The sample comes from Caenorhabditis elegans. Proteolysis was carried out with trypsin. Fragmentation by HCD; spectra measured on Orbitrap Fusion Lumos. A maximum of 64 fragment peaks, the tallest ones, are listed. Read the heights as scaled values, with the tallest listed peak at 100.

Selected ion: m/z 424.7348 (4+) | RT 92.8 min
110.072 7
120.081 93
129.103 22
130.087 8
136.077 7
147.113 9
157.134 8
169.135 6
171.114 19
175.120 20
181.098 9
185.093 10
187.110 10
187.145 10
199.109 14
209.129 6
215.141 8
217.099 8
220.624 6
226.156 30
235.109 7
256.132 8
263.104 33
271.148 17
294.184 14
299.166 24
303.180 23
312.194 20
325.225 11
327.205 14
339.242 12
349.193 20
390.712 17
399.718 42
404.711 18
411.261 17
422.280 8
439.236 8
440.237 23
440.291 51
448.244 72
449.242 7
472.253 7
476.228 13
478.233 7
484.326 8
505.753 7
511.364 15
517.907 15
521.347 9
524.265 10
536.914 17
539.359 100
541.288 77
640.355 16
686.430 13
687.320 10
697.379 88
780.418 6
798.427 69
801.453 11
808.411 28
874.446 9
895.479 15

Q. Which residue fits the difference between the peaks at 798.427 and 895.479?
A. Gap 97.052: proline (P), residue mass 97.053.

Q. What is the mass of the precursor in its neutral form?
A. Using (m/z − 1.00728) × 4, the mass is 1694.910 Da.

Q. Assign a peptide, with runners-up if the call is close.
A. KPTLVFDPTGVTHQR
P(correct): 0.99

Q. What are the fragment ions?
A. 110.072 is Imm-H, 120.081 is Imm-F, 171.114 is int(PT-CO), 175.120 is y1, 181.098 is y4^3, 187.145 is int(TL-CO), 199.109 is int(PT), 209.129 is b2-NH3, 215.141 is int(TL), 220.624 is y3^2, 226.156 is b2, 235.109 is int(FD-CO), 256.132 is int(PTG), 263.104 is int(FD), 271.148 is y4^2, 294.184 is int(PTL-H2O), 299.166 is y8^3, 303.180 is y2, 312.194 is int(PTL), 327.205 is b3, 349.193 is y6^2, 390.712 is y7-H2O^2, 399.718 is y7^2, 411.261 is int(PTLV), 422.280 is b4-H2O, 439.236 is y8-H2O^2, 440.237 is y3, 440.291 is b4, 448.244 is y8^2, 505.753 is y9^2, 511.364 is a5, 521.347 is b5-H2O, 524.265 is y4-NH3, 539.359 is b5, 541.288 is y4, 640.355 is y5, 686.430 is b6, 697.379 is y6, 780.418 is y7-H2O, 798.427 is y7, 801.453 is b7, 895.479 is y8

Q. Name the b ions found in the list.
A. b2, b3, b4, b5, b6 and b7.

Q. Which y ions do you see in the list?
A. y1, y2, y3, y4, y5, y6, y7, y8 and y9.

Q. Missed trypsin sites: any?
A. Missed sites: 0.